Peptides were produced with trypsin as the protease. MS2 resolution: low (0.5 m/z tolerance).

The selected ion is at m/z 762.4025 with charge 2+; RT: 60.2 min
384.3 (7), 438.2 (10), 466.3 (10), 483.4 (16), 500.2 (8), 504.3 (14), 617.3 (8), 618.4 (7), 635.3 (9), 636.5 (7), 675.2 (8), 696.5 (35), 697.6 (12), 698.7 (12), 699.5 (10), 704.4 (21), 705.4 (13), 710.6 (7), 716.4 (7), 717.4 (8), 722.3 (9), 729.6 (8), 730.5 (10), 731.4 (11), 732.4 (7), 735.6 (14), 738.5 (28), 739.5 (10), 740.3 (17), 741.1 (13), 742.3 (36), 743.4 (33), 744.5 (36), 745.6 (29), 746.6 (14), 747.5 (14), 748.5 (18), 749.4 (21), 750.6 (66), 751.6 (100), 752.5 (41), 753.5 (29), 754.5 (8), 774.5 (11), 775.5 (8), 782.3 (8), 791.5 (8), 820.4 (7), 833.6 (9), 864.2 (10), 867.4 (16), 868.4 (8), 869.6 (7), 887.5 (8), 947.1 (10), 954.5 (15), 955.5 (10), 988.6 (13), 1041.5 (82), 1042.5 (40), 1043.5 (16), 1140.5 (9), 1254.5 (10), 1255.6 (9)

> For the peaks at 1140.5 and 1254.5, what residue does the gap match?
It works out to 114.0, which fits asparagine (N) (residue mass 114.0).

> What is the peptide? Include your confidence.
* LGVNVSSYSLDLEK: 0.99

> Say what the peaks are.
{"384.3": "b4", "466.3": "b5-NH3", "483.4": "b5", "504.3": "y4", "617.3": "y5", "704.4": "y6", "820.4": "b8", "867.4": "y7", "868.4": "y7 13C", "954.5": "y8", "955.5": "y8 13C", "1041.5": "y9", "1042.5": "y9 13C", "1140.5": "y10", "1254.5": "y11", "1255.6": "y11 13C"}

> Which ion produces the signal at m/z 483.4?
Ion b5 is the peak at m/z 483.4: the first 5 residues (LGVNV), charge 1+.

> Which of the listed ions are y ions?
y4, y5, y6, y7, y8, y9, y10 and y11.

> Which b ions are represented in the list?
b4, b5 and b8.

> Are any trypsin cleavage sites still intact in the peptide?
There are none.